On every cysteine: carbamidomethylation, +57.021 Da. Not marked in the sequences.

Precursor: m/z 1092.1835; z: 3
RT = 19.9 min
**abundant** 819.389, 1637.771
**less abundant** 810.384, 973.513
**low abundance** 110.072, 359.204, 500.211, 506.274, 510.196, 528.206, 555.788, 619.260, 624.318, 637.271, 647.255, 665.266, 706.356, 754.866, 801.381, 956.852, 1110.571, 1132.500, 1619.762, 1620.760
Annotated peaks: 359.20 [y3 +PSR], 506.27 [y4 +F], 706.36 [y6 +AE], 973.51 [y9 +PGI], 1110.57 [y10 +H], 555.79 [y10++], 624.32 [y11++ +H], 754.87 [y14++ +SSS], 1637.77 [b15], 819.39 [b15++], 1619.76 [b15-H2O], 1620.76 [b15-NH3], 810.38 [b15-H2O++], 110.07 [immonium H]
Sequence: [Acetyl]-TESRGSESGIFTNTKESSSHHPGIAEFPSR
Certainty: 90%
Mods: acetylation on the N-terminus | Molecular formula: C138H212N42O51 | Theoretical neutral mass: 3273.5287 Da | Neutral mass: 3273.529 Da

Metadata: The sample comes from Homo sapiens. Recorded for this sample: material: blood plasma; clinical group: obesity; extract: undepleted plasma digest. Tandem mass spectra were obtained by HCD.